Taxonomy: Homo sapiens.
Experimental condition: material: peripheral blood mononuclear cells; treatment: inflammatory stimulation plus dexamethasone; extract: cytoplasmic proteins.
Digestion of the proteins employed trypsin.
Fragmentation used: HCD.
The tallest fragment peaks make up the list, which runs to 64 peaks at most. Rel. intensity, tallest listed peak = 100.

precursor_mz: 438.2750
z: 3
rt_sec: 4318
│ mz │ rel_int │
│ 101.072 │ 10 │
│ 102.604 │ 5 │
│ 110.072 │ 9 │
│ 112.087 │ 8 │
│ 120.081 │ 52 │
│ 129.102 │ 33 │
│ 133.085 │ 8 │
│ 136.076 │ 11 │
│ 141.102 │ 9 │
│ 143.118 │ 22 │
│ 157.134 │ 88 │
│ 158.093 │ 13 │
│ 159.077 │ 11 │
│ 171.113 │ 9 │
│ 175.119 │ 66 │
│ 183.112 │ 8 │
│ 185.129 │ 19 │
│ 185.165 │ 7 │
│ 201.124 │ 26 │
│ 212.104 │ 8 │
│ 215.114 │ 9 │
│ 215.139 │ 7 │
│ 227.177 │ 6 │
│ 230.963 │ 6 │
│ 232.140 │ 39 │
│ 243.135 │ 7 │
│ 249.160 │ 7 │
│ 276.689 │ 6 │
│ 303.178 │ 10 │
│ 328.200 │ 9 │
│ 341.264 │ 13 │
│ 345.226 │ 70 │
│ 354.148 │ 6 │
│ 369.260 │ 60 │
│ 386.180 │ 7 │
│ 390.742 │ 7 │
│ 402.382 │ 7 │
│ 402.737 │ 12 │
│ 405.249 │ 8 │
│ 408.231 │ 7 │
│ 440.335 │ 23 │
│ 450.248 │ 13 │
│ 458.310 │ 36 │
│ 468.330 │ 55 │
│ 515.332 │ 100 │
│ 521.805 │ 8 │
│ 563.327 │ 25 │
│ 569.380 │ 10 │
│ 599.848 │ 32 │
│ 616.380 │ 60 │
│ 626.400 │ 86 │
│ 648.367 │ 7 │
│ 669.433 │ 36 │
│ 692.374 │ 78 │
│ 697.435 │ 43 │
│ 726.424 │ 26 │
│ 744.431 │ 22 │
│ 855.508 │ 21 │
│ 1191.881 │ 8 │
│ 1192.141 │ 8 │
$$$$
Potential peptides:
1) RVLVTGATGLLGR 0.99
Theoretical neutral mass: 1311.7987 Da | Matched intensity: 64% | Cleavages seen: 10 of 12 | Neutral mass: 1311.803 Da | Order not shown by the fragments: R1-L3
Interpreted peaks:
ion	m/z
immonium R-NH3	112.087
b2-NH3++	120.081
internal GL-CO	143.118
y1-NH3+	158.093
internal TG	159.077
internal GL	171.113
y1+	175.119
internal VT-H2O	183.112
internal VT	201.124
y2-NH3+	215.114
internal LL	227.177
y2+	232.140
y3-NH3+	328.200
a3+	341.264
y3+	345.226
b3+	369.260
b8-H2O++	390.742
a4+	440.335
y4+	458.310
b4+	468.330
y5+	515.332
b5+	569.380
y6+	616.380
b6+	626.400
b7+	697.435
y8-H2O+	726.424
y8+	744.431
b9+	855.508